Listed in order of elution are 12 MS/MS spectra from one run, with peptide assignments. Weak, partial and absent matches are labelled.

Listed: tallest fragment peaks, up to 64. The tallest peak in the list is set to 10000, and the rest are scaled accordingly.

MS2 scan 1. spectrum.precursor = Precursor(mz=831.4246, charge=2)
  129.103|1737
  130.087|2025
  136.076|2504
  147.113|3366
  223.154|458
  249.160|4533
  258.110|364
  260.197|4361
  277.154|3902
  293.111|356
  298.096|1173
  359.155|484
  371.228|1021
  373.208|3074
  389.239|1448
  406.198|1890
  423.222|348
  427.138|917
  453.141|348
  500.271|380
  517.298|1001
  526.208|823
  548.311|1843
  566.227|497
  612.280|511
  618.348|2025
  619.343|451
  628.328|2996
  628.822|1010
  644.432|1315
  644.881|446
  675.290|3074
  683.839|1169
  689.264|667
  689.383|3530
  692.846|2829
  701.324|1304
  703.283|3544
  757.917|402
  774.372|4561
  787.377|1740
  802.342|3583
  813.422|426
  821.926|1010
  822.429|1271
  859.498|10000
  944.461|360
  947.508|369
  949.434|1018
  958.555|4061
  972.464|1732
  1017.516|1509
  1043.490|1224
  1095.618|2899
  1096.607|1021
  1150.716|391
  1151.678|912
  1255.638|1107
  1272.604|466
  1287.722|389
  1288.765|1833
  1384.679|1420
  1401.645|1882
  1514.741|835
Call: IYEC[Carbamidomethyl]HVGIATQELK at M+1 (confidence 0.99)
Assignments: 147.113 = y1, 260.197 = y2, 389.239 = y3, 517.298 = y4, 618.348 = y5, 689.383 = y6, 859.498 = y8, 958.555 = y9, 1095.618 = y10, 548.311 = y10^2, 1255.638 = y11, 628.328 = y11^2, 1384.679 = y12, 692.846 = y12^2, 774.372 = y13^2, 277.154 = b2, 406.198 = b3, 566.227 = b4, 703.283 = b5, 802.342 = b6, 972.464 = b8, 1043.490 = b9, 1272.604 = b11, 1401.645 = b12, 701.324 = b12^2, 1514.741 = b13, 129.103 = y1-H2O, 130.087 = y1-NH3, 371.228 = y3-H2O, 500.271 = y4-NH3, 683.839 = y12-H2O^2, 249.160 = a2, 675.290 = a5, 944.461 = a8, 821.926 = p-H2O^2, 258.110 = internal QE, 293.111 = internal YE, 298.096 = internal C[Carbamidomethyl]H, 359.155 = internal TQE, 427.138 = internal EC[Carbamidomethyl]H, 453.141 = internal YEC[Carbamidomethyl], 526.208 = internal EC[Carbamidomethyl]HV, 136.076 = immonium Y, 822.429 = p-H2O^2+i

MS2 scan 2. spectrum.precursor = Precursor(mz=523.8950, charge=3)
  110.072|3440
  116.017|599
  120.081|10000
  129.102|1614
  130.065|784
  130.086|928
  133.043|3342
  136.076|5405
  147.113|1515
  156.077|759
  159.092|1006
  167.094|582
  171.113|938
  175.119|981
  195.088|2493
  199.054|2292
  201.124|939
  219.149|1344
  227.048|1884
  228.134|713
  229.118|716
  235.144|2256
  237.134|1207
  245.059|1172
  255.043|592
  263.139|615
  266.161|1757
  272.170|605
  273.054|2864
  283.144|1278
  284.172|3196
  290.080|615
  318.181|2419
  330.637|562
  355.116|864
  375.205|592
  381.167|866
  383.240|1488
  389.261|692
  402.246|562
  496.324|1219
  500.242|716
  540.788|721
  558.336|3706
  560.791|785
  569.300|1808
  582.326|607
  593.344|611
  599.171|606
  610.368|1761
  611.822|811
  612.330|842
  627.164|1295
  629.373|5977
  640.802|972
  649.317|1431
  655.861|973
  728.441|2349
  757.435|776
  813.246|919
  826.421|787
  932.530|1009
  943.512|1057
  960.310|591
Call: C[Pyro-carbamidomethyl]EC[Carbamidomethyl]GHWFNLVHK (confidence 0.75)
Assignments: 147.113 = y1, 284.172 = y2, 383.240 = y3, 496.324 = y4, 610.368 = y5, 757.435 = y6, 943.512 = y7, 540.788 = y8^2, 569.300 = y9^2, 649.317 = y10^2, 273.054 = b2, 627.164 = b5, 813.246 = b6, 960.310 = b7, 129.102 = y1-H2O, 130.086 = y1-NH3, 266.161 = y2-H2O, 593.344 = y5-NH3, 560.791 = y9-NH3^2, 640.802 = y10-NH3^2, 255.043 = b2-H2O, 116.017 = a1, 245.059 = a2, 599.171 = a5, 167.094 = internal GH-CO, 195.088 = internal GH, 228.134 = internal NL, 237.134 = internal VH, 290.080 = internal EC[Carbamidomethyl], 355.116 = internal C[Carbamidomethyl]GH, 375.205 = internal FNL, 381.167 = internal GHW, 110.072 = immonium H, 120.081 = immonium F, 133.043 = immonium C(cam), 159.092 = immonium W

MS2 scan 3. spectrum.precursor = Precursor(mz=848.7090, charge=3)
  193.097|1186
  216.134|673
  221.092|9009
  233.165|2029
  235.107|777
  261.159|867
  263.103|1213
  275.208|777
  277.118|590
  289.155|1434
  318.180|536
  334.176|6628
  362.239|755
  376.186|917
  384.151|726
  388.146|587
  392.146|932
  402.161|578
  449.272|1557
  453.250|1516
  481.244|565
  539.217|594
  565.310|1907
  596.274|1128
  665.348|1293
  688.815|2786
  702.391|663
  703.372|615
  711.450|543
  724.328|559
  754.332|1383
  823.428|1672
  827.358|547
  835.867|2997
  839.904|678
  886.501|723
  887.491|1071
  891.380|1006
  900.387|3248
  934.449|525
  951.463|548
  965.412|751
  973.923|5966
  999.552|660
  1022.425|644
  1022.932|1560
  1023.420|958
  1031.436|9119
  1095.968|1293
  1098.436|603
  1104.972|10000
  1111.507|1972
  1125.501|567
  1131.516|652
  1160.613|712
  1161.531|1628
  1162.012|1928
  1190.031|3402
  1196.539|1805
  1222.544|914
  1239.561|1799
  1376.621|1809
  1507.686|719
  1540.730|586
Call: YGLFDFEYMHQC[Carbamidomethyl]QGTSESSKK at M+2 (confidence 0.99)
Assignments: 275.208 = y2, 362.239 = y3, 449.272 = y4, 665.348 = y6, 1111.507 = y10, 1239.561 = y11, 1376.621 = y12, 688.815 = y12^2, 754.332 = y13^2, 835.867 = y14^2, 900.387 = y15^2, 973.923 = y16^2, 1031.436 = y17^2, 1104.972 = y18^2, 1190.031 = y20^2, 221.092 = b2, 334.176 = b3, 481.244 = b4, 596.274 = b5, 216.134 = y4-H2O^2, 934.449 = y9-NH3, 1222.544 = y11-NH3, 827.358 = y14-NH3^2, 891.380 = y15-H2O^2, 965.412 = y16-NH3^2, 1022.425 = y17-H2O^2, 1022.932 = y17-NH3^2, 1095.968 = y18-H2O^2, 193.097 = a2, 453.250 = a4, 233.165 = internal LF-CO, 235.107 = internal FD-CO, 261.159 = internal LF, 263.103 = internal FD, 277.118 = internal FE, 318.180 = internal GLF, 376.186 = internal LFD, 392.146 = internal DFE, 539.217 = internal FDFE

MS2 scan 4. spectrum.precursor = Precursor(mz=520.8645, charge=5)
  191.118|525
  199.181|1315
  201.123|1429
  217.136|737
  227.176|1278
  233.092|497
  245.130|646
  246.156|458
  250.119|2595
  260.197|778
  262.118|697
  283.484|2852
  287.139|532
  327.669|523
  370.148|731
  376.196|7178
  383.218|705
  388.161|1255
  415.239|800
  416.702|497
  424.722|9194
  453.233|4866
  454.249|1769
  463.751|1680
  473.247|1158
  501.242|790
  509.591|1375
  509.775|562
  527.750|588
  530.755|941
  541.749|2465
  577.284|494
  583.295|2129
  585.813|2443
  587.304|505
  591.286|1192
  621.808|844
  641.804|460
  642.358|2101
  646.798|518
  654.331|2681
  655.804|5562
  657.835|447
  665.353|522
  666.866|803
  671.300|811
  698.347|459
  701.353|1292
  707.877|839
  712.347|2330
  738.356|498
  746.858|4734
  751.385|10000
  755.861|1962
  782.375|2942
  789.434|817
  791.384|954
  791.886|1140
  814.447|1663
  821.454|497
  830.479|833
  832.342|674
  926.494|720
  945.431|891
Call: YSHLTDDLHVEISALGPPAEAHAR at M+1 (confidence 0.99)
Assignments: 246.156 = y2, 383.218 = y3, 454.249 = y4, 583.295 = y5, 654.331 = y6, 327.669 = y6^2, 751.385 = y7, 376.196 = y7^2, 424.722 = y8^2, 283.484 = y8^3, 453.233 = y9^2, 509.775 = y10^2, 388.161 = b3, 501.242 = b4, 832.342 = b7, 945.431 = b8, 541.749 = b9^2, 591.286 = b10^2, 655.804 = b11^2, 712.347 = b12^2, 755.861 = b13^2, 791.384 = b14^2, 701.353 = y14-NH3^2, 233.092 = b2-H2O, 370.148 = b3-H2O, 646.798 = b11-H2O^2, 746.858 = b13-H2O^2, 782.375 = b14-H2O^2, 473.247 = a4, 201.123 = internal IS, 791.886 = b14^2+i

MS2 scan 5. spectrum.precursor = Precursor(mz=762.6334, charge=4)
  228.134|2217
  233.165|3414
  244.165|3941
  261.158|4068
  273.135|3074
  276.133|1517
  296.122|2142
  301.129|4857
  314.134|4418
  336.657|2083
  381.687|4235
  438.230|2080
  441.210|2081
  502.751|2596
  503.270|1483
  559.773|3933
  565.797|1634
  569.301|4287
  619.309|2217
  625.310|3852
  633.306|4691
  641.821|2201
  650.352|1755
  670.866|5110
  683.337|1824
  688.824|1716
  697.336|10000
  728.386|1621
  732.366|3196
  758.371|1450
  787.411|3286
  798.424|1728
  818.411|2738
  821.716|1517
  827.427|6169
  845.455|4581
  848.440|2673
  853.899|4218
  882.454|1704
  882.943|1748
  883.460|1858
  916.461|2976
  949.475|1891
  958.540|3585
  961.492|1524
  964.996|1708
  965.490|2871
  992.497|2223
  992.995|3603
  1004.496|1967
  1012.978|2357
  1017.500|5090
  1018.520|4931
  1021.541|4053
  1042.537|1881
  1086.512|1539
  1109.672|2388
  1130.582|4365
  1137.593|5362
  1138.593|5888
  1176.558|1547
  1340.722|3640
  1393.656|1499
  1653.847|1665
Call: HYGGPIHLENFQPTDPILTEHFLEGGK at M+1 (confidence 0.99)
Assignments: 261.158 = y3, 650.352 = y6, 787.411 = y7, 916.461 = y8, 1017.500 = y9, 1130.582 = y10, 565.797 = y10^2, 1340.722 = y12, 670.866 = y12^2, 728.386 = y13^2, 1653.847 = y15, 827.427 = y15^2, 964.996 = y17^2, 301.129 = b2, 625.310 = b6, 381.687 = b7^2, 438.230 = b8^2, 1004.496 = b9, 502.751 = b9^2, 559.773 = b10^2, 633.306 = b11^2, 1393.656 = b12, 697.336 = b12^2, 853.899 = b15^2, 882.454 = y16-H2O^2, 882.943 = y16-NH3^2, 688.824 = b12-NH3^2, 273.135 = a2, 276.133 = internal FQ, 296.122 = internal PTD-H2O, 314.134 = internal PTD, 965.490 = y17^2+i

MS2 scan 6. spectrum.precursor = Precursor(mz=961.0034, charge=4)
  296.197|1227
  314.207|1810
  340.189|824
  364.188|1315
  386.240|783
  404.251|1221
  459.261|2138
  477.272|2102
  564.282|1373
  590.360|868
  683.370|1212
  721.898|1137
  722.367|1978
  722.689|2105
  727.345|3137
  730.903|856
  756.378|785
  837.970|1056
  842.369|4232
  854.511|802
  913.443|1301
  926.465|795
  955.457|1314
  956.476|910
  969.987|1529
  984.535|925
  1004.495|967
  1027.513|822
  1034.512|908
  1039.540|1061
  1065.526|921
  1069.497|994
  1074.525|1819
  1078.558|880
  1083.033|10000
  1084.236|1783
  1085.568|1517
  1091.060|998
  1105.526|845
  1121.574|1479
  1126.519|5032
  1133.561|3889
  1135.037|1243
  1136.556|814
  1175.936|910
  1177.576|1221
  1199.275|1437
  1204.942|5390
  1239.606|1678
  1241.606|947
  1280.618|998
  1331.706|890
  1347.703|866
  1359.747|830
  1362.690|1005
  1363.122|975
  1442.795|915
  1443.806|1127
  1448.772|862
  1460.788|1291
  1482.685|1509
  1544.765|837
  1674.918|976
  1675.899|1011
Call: LISYIGLNLKDETITPELTNKNEIGNIDYC[Carbamidomethyl]GVTK at M+2 (confidence 0.99)
Assignments: 404.251 = y4, 564.282 = y5, 727.345 = y6, 842.369 = y7, 955.457 = y8, 1069.497 = y9, 1126.519 = y10, 1239.606 = y11, 1482.685 = y13, 913.443 = y16^2, 969.987 = y17^2, 1034.512 = y18^2, 1083.033 = y19^2, 722.367 = y19^3, 1133.561 = y20^2, 1121.574 = y30^3, 1175.936 = y31^3, 1204.942 = y32^3, 314.207 = b3, 477.272 = b4, 590.360 = b5, 1359.747 = b12, 1460.788 = b13, 730.903 = b13^2, 1674.918 = b15, 837.970 = b15^2, 1442.795 = b26^2, 386.240 = y4-H2O, 1074.525 = y19-NH3^2, 296.197 = b3-H2O, 459.261 = b4-H2O, 721.898 = b13-H2O^2, 340.189 = internal PEL, 364.188 = internal ISY, 683.370 = internal PELTNK

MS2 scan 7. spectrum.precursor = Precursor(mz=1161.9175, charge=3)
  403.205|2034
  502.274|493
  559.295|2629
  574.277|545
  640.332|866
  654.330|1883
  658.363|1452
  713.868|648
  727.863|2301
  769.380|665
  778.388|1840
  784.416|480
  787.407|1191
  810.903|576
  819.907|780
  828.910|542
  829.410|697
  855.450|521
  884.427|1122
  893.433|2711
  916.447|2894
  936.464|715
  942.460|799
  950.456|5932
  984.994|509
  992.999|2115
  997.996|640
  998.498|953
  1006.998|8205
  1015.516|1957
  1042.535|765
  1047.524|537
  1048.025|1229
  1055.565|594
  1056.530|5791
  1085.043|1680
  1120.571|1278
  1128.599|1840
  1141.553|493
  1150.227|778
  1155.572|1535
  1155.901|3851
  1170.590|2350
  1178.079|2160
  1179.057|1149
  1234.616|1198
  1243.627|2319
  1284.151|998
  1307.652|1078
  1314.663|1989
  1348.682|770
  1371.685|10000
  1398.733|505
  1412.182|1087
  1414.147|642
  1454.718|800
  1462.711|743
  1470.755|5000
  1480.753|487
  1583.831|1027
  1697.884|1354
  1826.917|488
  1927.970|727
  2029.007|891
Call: SLGC[Carbamidomethyl]RPIASLDHFTTENLVGADLVEEVGVGGNR at M+1 (confidence 0.99)
Assignments: 403.205 = y4, 502.274 = y5, 559.295 = y6, 658.363 = y7, 787.407 = y8, 916.447 = y9, 1015.516 = y10, 1128.599 = y11, 1243.627 = y12, 1314.663 = y13, 1371.685 = y14, 1470.755 = y15, 1583.831 = y16, 1697.884 = y17, 1826.917 = y18, 1927.970 = y19, 2029.007 = y20, 574.277 = b5, 784.416 = b7, 855.450 = b8, 1055.565 = b10, 1170.590 = b11, 1307.652 = b12, 654.330 = b12^2, 1454.718 = b13, 727.863 = b13^2, 778.388 = b14^2, 828.910 = b15^2, 893.433 = b16^2, 950.456 = b17^2, 1006.998 = b18^2, 1056.530 = b19^2, 1085.043 = b20^2, 1178.079 = b22^2, 1234.616 = b23^2, 1284.151 = b24^2, 1348.682 = b25^2, 998.498 = y10-NH3, 819.907 = b15-H2O^2, 884.427 = b16-H2O^2, 997.996 = b18-H2O^2, 1047.524 = b19-H2O^2, 1048.025 = b19-NH3^2, 1155.572 = p-H2O^3, 1155.901 = p-NH3^3, 829.410 = b15^2+i

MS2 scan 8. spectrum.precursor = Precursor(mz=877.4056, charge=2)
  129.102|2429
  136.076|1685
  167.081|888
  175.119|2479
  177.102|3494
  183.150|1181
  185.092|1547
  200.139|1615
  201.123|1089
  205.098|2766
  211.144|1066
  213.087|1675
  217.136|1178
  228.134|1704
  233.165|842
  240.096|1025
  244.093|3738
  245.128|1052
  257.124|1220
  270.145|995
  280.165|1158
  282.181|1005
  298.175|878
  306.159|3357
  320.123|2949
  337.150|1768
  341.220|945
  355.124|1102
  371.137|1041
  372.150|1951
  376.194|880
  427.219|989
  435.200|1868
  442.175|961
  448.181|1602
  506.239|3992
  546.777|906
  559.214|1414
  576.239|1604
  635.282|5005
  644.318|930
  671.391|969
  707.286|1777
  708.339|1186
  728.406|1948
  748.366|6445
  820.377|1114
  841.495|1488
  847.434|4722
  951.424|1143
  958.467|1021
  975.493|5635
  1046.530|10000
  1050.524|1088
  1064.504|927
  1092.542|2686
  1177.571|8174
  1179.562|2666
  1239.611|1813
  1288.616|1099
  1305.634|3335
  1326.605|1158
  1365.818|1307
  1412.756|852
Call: GFDQQMAQVIEAEMR at M+1 (confidence 0.99)
Assignments: 175.119 = y1, 306.159 = y2, 435.200 = y3, 506.239 = y4, 635.282 = y5, 748.366 = y6, 847.434 = y7, 975.493 = y8, 1046.530 = y9, 1177.571 = y10, 1305.634 = y11, 205.098 = b2, 320.123 = b3, 448.181 = b4, 576.239 = b5, 707.286 = b6, 958.467 = y8-NH3, 644.318 = y11-H2O^2, 708.339 = y12-H2O^2, 559.214 = b5-NH3, 177.102 = a2, 200.139 = internal QV-CO, 228.134 = internal QV, 244.093 = internal DQ, 257.124 = internal QQ, 341.220 = internal QVI, 372.150 = internal DQQ

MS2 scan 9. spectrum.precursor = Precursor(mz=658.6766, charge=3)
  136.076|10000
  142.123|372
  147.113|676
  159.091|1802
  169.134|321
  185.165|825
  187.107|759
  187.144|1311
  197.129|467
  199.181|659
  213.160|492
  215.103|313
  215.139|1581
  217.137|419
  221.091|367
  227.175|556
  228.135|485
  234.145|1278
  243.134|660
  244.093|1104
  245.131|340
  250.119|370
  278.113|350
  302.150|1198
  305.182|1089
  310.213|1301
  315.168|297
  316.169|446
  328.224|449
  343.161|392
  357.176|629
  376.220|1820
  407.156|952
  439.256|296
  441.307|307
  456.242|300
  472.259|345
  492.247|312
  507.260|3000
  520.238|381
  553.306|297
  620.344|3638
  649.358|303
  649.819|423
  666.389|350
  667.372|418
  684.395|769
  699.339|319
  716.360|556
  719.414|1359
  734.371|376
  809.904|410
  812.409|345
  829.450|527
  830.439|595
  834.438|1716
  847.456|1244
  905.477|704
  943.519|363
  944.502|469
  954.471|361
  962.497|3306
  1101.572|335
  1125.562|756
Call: LTILENYYGADVIMAASK at M+2 (confidence 0.99)
Assignments: 147.113 = y1, 234.145 = y2, 305.182 = y3, 376.220 = y4, 507.260 = y5, 620.344 = y6, 719.414 = y7, 834.438 = y8, 905.477 = y9, 962.497 = y10, 1125.562 = y11, 215.139 = b2, 328.224 = b3, 441.307 = b4, 684.395 = b6, 847.456 = b7, 245.131 = y5-H2O^2, 197.129 = b2-H2O, 310.213 = b3-H2O, 666.389 = b6-H2O, 667.372 = b6-NH3, 829.450 = b7-H2O, 187.144 = a2, 185.165 = internal VI-CO, 187.107 = internal DV-CO, 199.181 = internal IL-CO, 213.160 = internal VI, 215.103 = internal DV, 221.091 = internal YG, 227.175 = internal IL, 243.134 = internal LE, 244.093 = internal EN, 250.119 = internal NY-CO, 278.113 = internal NY, 316.169 = internal IMA, 343.161 = internal GADV, 357.176 = internal LEN, 407.156 = internal ENY, 520.238 = internal LENY, 136.076 = immonium Y

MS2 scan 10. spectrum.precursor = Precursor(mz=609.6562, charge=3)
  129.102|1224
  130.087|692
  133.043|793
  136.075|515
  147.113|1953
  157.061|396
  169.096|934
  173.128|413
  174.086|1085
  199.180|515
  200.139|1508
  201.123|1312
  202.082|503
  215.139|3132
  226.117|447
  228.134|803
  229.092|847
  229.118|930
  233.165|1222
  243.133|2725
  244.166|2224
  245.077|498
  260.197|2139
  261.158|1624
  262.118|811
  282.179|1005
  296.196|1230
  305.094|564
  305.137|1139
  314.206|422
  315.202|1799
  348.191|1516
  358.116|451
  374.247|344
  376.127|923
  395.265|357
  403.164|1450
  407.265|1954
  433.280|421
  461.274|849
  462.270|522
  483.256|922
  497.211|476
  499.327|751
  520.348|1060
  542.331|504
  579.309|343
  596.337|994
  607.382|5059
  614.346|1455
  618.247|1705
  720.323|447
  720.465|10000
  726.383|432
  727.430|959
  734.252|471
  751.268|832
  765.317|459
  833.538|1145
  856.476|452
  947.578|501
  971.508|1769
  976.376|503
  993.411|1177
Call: LEC[Carbamidomethyl]SQFNNIISLFLK at M+1 (confidence 0.99)
Assignments: 147.113 = y1, 260.197 = y2, 407.265 = y3, 520.348 = y4, 607.382 = y5, 720.465 = y6, 833.538 = y7, 947.578 = y8, 243.133 = b2, 403.164 = b3, 618.247 = b5, 765.317 = b6, 993.411 = b8, 129.102 = y1-H2O, 130.087 = y1-NH3, 596.337 = y10-NH3^2, 976.376 = b8-NH3, 215.139 = a2, 173.128 = internal IS-CO, 200.139 = internal NI-CO, 201.123 = internal IS, 228.134 = internal NI, 229.092 = internal NN, 233.165 = internal LF-CO, 261.158 = internal LF, 262.118 = internal FN, 296.196 = internal IIS-H2O, 314.206 = internal IIS, 348.191 = internal SLF, 358.116 = internal C[Carbamidomethyl]SQ-H2O, 376.127 = internal C[Carbamidomethyl]SQ, 461.274 = internal ISLF, 133.043 = immonium C(cam)

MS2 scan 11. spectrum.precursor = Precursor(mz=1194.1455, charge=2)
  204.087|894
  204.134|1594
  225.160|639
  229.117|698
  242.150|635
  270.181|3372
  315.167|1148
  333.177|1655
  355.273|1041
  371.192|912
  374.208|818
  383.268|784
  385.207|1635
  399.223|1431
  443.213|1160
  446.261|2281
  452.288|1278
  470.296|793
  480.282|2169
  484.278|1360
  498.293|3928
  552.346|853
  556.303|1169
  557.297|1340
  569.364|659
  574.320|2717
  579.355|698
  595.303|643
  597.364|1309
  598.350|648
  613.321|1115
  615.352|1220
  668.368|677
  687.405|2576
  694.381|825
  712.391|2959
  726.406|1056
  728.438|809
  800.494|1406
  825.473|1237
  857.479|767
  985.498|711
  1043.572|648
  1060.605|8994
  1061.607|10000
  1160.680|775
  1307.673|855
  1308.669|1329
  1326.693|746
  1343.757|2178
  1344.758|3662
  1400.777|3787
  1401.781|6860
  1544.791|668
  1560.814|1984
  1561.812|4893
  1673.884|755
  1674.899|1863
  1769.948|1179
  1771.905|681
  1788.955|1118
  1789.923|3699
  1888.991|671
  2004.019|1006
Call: VGLLDVDLC[Carbamidomethyl]GPSVPYLLQLEGK at M+2 (confidence 0.99)
Assignments: 204.134 = y2, 333.177 = y3, 446.261 = y4, 574.320 = y5, 687.405 = y6, 800.494 = y7, 1060.605 = y9, 1343.757 = y12, 1400.777 = y13, 1560.814 = y14, 1673.884 = y15, 270.181 = b3, 383.268 = b4, 498.293 = b5, 597.364 = b6, 712.391 = b7, 825.473 = b8, 985.498 = b9, 315.167 = y3-H2O, 556.303 = y5-H2O, 557.297 = y5-NH3, 1043.572 = y9-NH3, 1771.905 = y16-NH3, 480.282 = b5-H2O, 579.355 = b6-H2O, 694.381 = b7-H2O, 1307.673 = b13-H2O, 355.273 = a4, 470.296 = a5, 569.364 = a6, 229.117 = internal LD, 242.150 = internal LQ, 371.192 = internal QLE, 374.208 = internal PYL, 399.223 = internal GLLD, 443.213 = internal LDVD, 484.278 = internal LQLE, 615.352 = internal PYLLQ, 728.438 = internal PYLLQL, 1061.607 = y9+i, 1308.669 = b13-H2O+i, 1344.758 = y12+i, 1401.781 = y13+i, 1561.812 = y14+i, 1674.899 = y15+i

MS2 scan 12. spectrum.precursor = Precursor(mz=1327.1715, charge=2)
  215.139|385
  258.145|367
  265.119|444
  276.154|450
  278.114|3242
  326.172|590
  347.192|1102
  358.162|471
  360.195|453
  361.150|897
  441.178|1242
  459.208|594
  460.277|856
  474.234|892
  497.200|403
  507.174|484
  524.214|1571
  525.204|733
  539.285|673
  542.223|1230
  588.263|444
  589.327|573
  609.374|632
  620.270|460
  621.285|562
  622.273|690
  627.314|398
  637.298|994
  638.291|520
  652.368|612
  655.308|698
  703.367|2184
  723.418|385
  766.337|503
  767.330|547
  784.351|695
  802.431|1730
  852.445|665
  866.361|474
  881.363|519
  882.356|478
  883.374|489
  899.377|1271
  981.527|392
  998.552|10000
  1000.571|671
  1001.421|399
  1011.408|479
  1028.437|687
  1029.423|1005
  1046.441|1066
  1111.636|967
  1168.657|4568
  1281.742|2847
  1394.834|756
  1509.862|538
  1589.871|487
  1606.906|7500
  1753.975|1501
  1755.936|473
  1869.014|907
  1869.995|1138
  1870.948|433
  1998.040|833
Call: YNYTLEDFPDILGLPVVNELAEK at M+1 (confidence 0.99)
Assignments: 276.154 = y2, 347.192 = y3, 460.277 = y4, 703.367 = y6, 802.431 = y7, 998.552 = y9, 1111.636 = y10, 1168.657 = y11, 1281.742 = y12, 1394.834 = y13, 1509.862 = y14, 1606.906 = y15, 1753.975 = y16, 1869.014 = y17, 1998.040 = y18, 278.114 = b2, 441.178 = b3, 542.223 = b4, 655.308 = b5, 784.351 = b6, 899.377 = b7, 1046.441 = b8, 258.145 = y2-H2O, 981.527 = y9-NH3, 1589.871 = y15-NH3, 524.214 = b4-H2O, 525.204 = b4-NH3, 637.298 = b5-H2O, 766.337 = b6-H2O, 767.330 = b6-NH3, 881.363 = b7-H2O, 882.356 = b7-NH3, 1028.437 = b8-H2O, 1029.423 = b8-NH3, 627.314 = a5, 215.139 = internal TL, 265.119 = internal YT, 326.172 = internal PDI, 358.162 = internal LED, 459.208 = internal TLED, 539.285 = internal PVVNE, 652.368 = internal PVVNEL

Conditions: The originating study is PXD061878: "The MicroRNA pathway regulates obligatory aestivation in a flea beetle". The specimen is from Psylliodes chrysocephalus. Sample conditions: material: whole body, adult females (pool of 4). Protease for the digest: trypsin. Acquired on Q Exactive with HCD.